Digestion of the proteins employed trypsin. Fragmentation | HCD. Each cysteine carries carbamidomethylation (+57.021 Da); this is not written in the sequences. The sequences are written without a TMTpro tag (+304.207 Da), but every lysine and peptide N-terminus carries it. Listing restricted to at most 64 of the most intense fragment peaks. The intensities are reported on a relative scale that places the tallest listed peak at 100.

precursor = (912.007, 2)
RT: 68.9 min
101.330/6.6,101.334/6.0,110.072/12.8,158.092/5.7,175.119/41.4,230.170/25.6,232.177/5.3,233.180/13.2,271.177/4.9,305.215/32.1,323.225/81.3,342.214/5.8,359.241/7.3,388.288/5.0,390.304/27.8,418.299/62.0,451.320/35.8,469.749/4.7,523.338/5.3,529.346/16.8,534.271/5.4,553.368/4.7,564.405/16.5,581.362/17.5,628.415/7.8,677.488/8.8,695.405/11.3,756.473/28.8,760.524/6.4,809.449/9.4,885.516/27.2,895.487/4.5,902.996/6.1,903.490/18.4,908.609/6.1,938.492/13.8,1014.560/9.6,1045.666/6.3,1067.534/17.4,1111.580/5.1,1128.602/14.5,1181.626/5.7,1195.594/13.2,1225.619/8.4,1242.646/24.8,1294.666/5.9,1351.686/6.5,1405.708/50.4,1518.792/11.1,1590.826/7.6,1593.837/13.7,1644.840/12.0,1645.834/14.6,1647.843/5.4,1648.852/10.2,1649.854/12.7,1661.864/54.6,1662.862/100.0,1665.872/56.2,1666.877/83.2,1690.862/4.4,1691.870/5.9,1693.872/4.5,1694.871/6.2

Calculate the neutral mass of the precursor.
(m/z − 1.00728) × 2 = 1821.999 Da.

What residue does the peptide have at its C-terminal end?
Arginine, i.e. R.

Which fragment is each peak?
- y(1), 175.119
- y(3), 359.241
- y(5), 529.346
- y(6), 628.415
- y(7), 756.473
- y(8), 885.516
- y(9), 1014.560
- y(10), 1128.602
- y(11), 1242.646
- y(12), 1405.708
- b(1), 418.299
- b(2), 581.362
- b(3), 695.405
- b(4), 809.449
- b(5), 938.492
- b(6), 1067.534
- b(7), 1195.594
- b(8), 1294.666
- b(9), 1351.686
- y(1)-NH3, 158.092
- y(2)-NH3, 271.177
- y(3)-NH3, 342.214
- y(10)-NH3, 1111.580
- y(11)-NH3, 1225.619
- a(1), 390.304
- a(2), 553.368
- precursor-H2O²⁺, 902.996
- precursor-NH3²⁺, 903.490
- cleaved tag, 305.215

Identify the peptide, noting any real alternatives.
LYNNEEQVGLAIR [99%]